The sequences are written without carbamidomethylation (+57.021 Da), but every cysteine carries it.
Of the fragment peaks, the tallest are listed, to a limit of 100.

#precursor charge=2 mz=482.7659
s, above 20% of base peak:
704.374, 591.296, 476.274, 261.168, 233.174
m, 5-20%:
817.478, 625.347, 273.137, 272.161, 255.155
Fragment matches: no ion series assigned
Best candidate: unknown

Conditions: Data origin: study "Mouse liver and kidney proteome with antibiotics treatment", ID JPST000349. Organism of origin: Mus musculus. The study asks how dysbiosis (altered gut flora, for example after antibiotic treatment) changes protein levels in mouse liver and kidney, focusing on drug-metabolizing enzymes and transporters relevant to pharmacokinetics. enzyme=trypsin. Acquisition instrument: TripleTOF 5600.